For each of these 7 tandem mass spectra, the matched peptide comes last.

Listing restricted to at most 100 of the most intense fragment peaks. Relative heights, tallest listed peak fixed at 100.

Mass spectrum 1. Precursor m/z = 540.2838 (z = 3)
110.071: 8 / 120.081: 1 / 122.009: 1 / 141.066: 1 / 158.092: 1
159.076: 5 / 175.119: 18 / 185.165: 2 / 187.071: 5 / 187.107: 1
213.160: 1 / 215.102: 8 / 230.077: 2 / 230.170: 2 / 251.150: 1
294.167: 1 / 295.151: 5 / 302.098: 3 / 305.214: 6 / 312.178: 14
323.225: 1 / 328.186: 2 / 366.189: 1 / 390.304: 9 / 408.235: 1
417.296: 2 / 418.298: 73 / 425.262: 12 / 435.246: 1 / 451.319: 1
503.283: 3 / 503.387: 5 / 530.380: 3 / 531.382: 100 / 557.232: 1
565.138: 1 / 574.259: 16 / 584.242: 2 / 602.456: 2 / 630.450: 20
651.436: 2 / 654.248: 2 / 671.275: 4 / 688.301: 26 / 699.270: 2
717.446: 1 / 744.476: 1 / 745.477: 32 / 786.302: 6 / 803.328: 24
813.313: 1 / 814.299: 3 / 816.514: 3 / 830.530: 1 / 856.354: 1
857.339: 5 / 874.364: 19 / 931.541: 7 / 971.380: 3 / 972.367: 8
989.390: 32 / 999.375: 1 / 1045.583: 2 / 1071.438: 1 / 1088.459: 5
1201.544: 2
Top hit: [+304.2071]-LLVDADNC[+45.9877]LHR
Confidence: 90%
Peak annotations: b2 = 531.382 | b1 = 418.298 | b4 = 745.477 | y8 = 989.390 | y5 = 688.301 | y6 = 803.328 | b3 = 630.450 | y7 = 874.364 | y1 = 175.119 | y4 = 574.259 | y2 = 312.178 | y3 = 425.262 | a1 = 390.304 | H immonium = 110.071 | int VD = 215.102 | y8-NH3 = 972.367 | b6 = 931.541 | cleaved tag = 305.214 | y6-NH3 = 786.302 | y9 = 1088.459 | a2 = 503.387 | int DA = 187.071 | y7-NH3 = 857.339 | int DA-CO = 159.076 | y2-NH3 = 295.151 | y5-NH3 = 671.275 | y8-H2O = 971.380 | int DAD = 302.098 | b5 = 816.514 | int LVD = 328.186 | a3 = 602.456 | int DN = 230.077 | b7 = 1045.583 | y10 = 1201.544 | int LV-CO = 185.165 | y1-NH3 = 158.092 | y9-NH3 = 1071.438 | y4-NH3 = 557.232 | y3-NH3 = 408.235 | y2-H2O = 294.167 | int LH = 251.150 | y7-H2O = 856.354 | int LV = 213.160 | int VD-CO = 187.107

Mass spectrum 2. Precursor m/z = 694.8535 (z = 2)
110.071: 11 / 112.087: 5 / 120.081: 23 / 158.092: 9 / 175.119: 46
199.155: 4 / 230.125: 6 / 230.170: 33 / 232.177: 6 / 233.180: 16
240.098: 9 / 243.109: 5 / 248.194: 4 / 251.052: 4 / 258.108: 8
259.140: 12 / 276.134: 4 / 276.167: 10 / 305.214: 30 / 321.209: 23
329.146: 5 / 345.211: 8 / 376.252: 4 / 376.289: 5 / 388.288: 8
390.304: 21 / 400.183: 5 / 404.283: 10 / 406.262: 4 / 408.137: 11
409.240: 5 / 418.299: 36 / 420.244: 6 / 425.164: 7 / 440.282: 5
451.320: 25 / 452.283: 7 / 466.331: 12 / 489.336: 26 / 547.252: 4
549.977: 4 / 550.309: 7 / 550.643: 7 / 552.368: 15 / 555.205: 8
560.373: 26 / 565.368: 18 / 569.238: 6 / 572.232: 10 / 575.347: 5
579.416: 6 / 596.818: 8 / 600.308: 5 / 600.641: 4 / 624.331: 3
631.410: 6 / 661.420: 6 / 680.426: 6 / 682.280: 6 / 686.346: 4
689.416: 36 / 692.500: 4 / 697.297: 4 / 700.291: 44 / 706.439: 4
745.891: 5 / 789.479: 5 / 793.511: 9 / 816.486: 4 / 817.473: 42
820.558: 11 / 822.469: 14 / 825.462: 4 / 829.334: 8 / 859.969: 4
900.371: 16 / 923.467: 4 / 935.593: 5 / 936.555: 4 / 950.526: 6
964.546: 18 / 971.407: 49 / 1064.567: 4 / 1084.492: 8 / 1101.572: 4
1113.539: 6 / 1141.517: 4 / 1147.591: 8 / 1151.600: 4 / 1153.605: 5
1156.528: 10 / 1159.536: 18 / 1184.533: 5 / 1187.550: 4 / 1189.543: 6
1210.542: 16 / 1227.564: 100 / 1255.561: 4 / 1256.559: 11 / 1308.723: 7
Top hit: [+304.2071]-LAAEQFC[+45.9877]TR
Confidence: 90%
Peak annotations: y8 = 971.407 | y1 = 175.119 | y5 = 700.291 | b5 = 817.473 | b1 = 418.299 | b4 = 689.416 | cleaved tag = 305.214 | b2 = 489.336 | b3 = 560.373 | F immonium = 120.081 | a1 = 390.304 | b6 = 964.546 | y7 = 900.371 | y2-NH3 = 259.140 | y3-NH3 = 408.137 | y2 = 276.167 | y4 = 572.232 | int EQ-H2O = 240.098 | y1-NH3 = 158.092 | y4-NH3 = 555.205 | int EQ = 258.108 | y6 = 829.334 | y3 = 425.164 | b7 = 1113.539 | a4 = 661.420 | y5-H2O = 682.280 | int AEQ = 329.146 | a5 = 789.479 | int AAEQ = 400.183 | R-NH3 immonium = 112.087 | int C[+45.9877]T = 251.052 | int QF = 276.134 | precursor-NH3^2 = 686.346

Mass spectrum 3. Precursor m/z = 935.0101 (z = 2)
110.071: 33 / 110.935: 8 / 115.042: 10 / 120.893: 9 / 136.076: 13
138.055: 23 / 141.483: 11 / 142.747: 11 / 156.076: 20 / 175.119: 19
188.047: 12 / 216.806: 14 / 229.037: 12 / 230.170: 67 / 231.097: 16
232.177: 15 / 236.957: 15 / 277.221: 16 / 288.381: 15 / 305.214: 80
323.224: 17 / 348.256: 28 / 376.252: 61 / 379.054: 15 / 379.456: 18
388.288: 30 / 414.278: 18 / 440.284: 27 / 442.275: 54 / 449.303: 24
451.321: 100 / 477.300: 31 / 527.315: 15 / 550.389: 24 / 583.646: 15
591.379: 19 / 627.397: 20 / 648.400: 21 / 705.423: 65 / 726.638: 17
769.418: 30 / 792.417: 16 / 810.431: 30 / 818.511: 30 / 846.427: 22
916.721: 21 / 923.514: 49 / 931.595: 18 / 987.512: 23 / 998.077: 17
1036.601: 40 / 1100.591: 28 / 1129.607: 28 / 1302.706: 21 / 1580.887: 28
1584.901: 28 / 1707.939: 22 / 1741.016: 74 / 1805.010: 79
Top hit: [+304.2071]-ATM[+15.9949]SYLLGGGM[+15.9949]K[+304.2071]
Confidence: 90%
Peak annotations: y1 = 451.321 | cleaved tag = 305.214 | y5-CH4SO = 705.423 | b1 = 376.252 | b6-CH4SO = 923.514 | b7-CH4SO = 1036.601 | b2 = 477.300 | y5 = 769.418 | y6-CH4SO = 818.511 | b5-CH4SO = 810.431 | a1 = 348.256 | b7 = 1100.591 | a2 = 449.303 | b6 = 987.512 | y4-CH4SO = 648.400 | y3-CH4SO = 591.379 | y7-CH4SO = 931.595 | Y immonium = 136.076

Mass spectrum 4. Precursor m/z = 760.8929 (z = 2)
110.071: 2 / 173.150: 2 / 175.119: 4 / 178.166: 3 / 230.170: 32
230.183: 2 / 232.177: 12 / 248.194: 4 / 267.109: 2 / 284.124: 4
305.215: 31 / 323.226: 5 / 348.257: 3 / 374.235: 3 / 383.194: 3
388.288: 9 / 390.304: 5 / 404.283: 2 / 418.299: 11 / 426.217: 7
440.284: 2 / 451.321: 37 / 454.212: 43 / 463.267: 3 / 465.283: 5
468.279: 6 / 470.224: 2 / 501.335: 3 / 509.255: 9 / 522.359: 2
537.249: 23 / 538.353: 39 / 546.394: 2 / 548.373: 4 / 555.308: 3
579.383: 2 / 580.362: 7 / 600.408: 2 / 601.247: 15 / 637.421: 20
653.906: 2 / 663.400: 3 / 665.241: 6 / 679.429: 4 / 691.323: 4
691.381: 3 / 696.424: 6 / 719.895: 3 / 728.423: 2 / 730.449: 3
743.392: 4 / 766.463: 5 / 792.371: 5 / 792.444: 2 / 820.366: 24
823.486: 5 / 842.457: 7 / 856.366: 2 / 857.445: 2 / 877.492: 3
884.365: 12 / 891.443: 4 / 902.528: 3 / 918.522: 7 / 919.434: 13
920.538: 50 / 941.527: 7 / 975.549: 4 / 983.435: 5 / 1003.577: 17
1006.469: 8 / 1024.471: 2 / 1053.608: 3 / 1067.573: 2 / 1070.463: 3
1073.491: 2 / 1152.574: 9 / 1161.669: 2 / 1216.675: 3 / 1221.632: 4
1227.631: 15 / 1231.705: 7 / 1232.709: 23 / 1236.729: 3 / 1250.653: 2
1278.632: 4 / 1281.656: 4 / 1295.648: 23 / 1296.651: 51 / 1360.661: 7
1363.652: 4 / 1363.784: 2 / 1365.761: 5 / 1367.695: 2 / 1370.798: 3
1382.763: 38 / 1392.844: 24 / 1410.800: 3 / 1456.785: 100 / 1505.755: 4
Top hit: [+304.2071]-C[+45.9877]M[+15.9949]PGEVSK[+304.2071]
Confidence: 90%
Peak annotations: y6 = 920.538 | b1 = 454.212 | y2 = 538.353 | y1 = 451.321 | cleaved tag = 305.215 | b5-CH4SO = 820.366 | b2-CH4SO = 537.249 | y3 = 637.421 | y7-CH4SO = 1003.577 | b2 = 601.247 | b6-CH4SO = 919.434 | b5 = 884.365 | b7-CH4SO = 1006.469 | a1 = 426.217 | y5 = 823.486 | b6 = 983.435 | y4 = 766.463 | int PGE = 284.124 | b4-CH4SO = 691.323 | int PGEV = 383.194 | b7 = 1070.463 | y6-H2O = 902.528 | int PGEVS = 470.224 | a5 = 856.366 | y7 = 1067.573

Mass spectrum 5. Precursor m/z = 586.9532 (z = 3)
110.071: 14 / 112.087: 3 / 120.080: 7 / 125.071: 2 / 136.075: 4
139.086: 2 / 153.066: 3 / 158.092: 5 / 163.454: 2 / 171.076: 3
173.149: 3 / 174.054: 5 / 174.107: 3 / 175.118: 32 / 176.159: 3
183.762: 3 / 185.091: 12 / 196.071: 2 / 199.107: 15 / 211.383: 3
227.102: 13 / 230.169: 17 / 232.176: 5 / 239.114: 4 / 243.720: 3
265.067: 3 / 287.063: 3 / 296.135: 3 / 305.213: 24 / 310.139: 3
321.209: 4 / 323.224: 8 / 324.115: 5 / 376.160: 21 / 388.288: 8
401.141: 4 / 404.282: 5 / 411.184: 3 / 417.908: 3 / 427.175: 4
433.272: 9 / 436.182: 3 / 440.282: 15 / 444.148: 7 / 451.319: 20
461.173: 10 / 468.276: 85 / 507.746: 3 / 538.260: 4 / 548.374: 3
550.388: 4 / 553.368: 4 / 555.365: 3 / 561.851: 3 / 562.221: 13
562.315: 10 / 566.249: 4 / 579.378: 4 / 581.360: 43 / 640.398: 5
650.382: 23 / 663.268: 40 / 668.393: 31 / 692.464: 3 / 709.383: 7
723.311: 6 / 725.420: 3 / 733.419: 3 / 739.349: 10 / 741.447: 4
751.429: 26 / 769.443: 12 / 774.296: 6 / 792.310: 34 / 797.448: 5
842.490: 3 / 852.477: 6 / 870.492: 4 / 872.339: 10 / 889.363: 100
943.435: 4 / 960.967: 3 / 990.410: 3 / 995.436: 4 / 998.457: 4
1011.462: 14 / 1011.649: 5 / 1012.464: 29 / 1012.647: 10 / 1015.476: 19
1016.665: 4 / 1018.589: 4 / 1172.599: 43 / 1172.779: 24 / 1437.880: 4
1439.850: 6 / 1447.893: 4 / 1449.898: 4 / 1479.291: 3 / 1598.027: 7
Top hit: [+304.2071]-YLSTTPETTHC[+45.9877]R
Confidence: 90%
Peak annotations: y7 = 889.363 | b1 = 468.276 | b2 = 581.360 | y5 = 663.268 | y6 = 792.310 | y1 = 175.118 | b3 = 668.393 | b4-H2O = 751.429 | cleaved tag = 305.213 | b3-H2O = 650.382 | a1 = 440.282 | int TP = 199.107 | H immonium = 110.071 | int PE = 227.102 | y4 = 562.221 | b4 = 769.443 | y7-NH3 = 872.339 | y3 = 461.173 | y3-NH3 = 444.148 | b5-H2O = 852.477 | y6-H2O = 774.296 | y2 = 324.115 | a3 = 640.398 | y1-NH3 = 158.092 | a4 = 741.447 | a2 = 553.368 | b5 = 870.492 | Y immonium = 136.075 | int TH = 239.114 | R-NH3 immonium = 112.087 | y8 = 990.410 | a5 = 842.490 | int HC[+45.9877] = 287.063 | y7-H2O^2 = 436.182

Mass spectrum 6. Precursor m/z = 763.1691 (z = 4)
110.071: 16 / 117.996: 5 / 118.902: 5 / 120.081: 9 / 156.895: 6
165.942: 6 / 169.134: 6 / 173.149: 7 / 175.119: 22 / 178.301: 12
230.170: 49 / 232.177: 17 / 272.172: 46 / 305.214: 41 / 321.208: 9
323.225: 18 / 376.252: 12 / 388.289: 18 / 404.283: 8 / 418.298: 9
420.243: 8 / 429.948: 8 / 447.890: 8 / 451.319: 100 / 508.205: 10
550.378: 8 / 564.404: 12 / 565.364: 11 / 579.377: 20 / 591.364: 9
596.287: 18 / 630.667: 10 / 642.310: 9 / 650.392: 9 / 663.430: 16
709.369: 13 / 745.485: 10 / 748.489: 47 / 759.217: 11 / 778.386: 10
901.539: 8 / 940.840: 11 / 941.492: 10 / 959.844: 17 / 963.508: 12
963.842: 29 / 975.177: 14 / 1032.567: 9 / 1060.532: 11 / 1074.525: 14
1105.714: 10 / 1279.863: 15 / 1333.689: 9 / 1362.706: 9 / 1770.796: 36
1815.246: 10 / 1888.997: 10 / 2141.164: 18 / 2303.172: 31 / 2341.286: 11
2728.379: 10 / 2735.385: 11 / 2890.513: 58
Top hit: [+304.2071]-AC[+45.9877]ALSIAESC[+45.9877]RPGDK[+304.2071]VPSIK[+304.2071]
Confidence: 90%
Peak annotations: y1 = 451.319 | y4 = 748.489 | cleaved tag = 305.214 | b14 = 1770.796 | y14 = 2141.164 | b3 = 596.287 | y6 = 1279.863 | b4 = 709.369 | b1 = 376.252 | y2 = 564.404 | y16 = 2341.286 | b5-H2O = 778.386

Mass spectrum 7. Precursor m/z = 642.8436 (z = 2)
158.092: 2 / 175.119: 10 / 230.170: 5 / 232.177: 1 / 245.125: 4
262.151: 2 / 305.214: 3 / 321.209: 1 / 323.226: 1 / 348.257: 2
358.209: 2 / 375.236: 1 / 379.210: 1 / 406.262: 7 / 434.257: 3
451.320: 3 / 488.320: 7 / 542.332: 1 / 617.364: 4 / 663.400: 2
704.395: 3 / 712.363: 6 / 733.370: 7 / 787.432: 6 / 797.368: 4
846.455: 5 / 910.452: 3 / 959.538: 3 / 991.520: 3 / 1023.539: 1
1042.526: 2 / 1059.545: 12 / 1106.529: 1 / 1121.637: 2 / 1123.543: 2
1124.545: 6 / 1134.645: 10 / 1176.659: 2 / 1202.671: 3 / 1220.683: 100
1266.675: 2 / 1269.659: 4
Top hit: [+304.2071]-EM[+15.9949]SEILSR
Confidence: 99%
Peak annotations: y1 = 175.119 | b4-CH4SO = 733.370 | y4 = 488.320 | a1 = 406.262 | y7-CH4SO = 787.432 | b5-CH4SO = 846.455 | b4 = 797.368 | y5 = 617.364 | y2-NH3 = 245.125 | y6 = 704.395 | b1 = 434.257 | b6-CH4SO = 959.538 | b5 = 910.452 | cleaved tag = 305.214 | y1-NH3 = 158.092 | y3-NH3 = 358.209 | y2 = 262.151 | y3 = 375.236 | b6 = 1023.539

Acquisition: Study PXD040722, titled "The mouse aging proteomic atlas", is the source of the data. Sampled organism(s): Mus musculus. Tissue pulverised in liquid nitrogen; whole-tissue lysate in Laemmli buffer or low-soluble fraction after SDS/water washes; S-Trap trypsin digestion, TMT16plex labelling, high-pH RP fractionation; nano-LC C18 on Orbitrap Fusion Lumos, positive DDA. Digestion protease: trypsin. The measurements were made on Orbitrap Fusion Lumos.